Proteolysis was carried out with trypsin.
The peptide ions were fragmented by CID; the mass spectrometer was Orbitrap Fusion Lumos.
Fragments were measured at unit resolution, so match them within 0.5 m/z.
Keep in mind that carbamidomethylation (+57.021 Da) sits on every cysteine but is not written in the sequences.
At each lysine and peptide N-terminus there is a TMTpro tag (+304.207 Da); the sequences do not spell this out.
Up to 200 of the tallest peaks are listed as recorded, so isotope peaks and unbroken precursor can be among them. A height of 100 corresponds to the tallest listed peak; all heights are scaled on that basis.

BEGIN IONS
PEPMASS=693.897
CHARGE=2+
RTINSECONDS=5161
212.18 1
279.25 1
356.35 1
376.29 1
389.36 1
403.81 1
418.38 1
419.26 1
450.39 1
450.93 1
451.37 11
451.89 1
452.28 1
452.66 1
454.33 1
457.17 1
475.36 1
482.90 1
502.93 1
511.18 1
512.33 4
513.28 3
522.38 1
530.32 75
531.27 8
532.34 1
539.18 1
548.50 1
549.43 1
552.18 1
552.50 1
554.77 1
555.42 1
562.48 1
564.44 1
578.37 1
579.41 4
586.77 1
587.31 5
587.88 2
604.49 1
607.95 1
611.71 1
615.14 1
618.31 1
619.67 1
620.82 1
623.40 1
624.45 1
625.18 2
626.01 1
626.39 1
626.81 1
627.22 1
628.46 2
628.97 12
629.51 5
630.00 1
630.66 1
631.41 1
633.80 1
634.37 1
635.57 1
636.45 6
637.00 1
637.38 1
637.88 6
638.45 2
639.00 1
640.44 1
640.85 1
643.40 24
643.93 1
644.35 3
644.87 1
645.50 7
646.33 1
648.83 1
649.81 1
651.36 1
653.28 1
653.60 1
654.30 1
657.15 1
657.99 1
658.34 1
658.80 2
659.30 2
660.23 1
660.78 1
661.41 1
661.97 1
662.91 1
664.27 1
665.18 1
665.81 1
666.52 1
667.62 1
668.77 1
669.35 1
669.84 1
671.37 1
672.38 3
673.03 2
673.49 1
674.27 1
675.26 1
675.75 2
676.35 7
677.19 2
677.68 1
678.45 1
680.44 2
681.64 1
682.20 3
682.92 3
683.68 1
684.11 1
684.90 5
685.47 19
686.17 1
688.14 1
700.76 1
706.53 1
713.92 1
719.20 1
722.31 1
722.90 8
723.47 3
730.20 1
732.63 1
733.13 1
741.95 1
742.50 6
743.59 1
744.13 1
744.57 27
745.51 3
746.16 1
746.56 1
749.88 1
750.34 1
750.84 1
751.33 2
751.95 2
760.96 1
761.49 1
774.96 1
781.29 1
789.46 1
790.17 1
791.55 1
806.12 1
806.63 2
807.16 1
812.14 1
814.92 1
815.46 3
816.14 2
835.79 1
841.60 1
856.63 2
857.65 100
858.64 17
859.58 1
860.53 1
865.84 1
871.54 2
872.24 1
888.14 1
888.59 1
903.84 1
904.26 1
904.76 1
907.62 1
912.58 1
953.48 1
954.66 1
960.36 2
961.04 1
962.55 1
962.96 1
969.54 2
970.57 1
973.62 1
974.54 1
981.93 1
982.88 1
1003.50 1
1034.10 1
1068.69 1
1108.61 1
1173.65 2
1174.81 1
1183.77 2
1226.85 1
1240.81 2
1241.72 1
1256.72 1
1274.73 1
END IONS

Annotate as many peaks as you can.
y5 530.32
y6 643.40
y7 742.50
y10 969.54
b4 645.50
b5 744.57
b6 857.65
b9 1183.77
y5-H2O 512.33
b4-NH3 628.46
p-H2O²⁺ 684.90
y5 13C 531.27
b4 13C 646.33
y7 13C 743.59
b5 13C 745.51
b6 13C 858.64
y10 13C 970.57

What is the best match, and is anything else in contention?
#1 LGGIVLPNDGQ [secure, 99%]